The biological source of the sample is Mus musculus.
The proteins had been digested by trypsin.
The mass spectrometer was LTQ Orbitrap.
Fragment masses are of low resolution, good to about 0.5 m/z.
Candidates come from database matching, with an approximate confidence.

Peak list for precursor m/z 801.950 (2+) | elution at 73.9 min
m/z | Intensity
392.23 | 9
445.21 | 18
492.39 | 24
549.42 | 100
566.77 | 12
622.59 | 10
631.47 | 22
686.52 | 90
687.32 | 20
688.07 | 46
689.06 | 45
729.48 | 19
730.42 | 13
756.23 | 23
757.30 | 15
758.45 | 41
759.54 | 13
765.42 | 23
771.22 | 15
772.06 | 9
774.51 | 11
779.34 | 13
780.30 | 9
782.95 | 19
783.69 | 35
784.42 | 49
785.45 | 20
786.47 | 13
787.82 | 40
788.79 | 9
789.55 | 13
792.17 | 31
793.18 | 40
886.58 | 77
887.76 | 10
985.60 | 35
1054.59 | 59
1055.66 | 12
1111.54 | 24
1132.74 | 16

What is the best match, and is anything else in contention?
LLDEFVSLHGPTLR[Label:13C(6)]
Conf.: 99%

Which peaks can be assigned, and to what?
- 492.39: y(4)
- 549.42: y(5)
- 622.59: y(11)-H2O(2+)
- 631.47: y(11)(2+)
- 686.52: y(6)
- 793.18: prec-H2O(2+)
- 886.58: y(8)
- 887.76: y(8) iso1
- 985.60: y(9)
- 1054.59: b(9)
- 1055.66: b(9) iso1
- 1111.54: b(10)
- 1132.74: y(10)

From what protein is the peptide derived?
Tubulin--tyrosine ligase-like protein 12 (Ttll12, Q3UDE2), residues 22 to 35.

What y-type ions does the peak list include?
y4, y5, y6, y8, y9, y10 and y11.

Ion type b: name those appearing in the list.
b9 and b10.

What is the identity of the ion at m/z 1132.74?
The identity of the m/z 1132.74 peak is y(10): the last 10 residues (FVSLHGPTLR), charge 1+.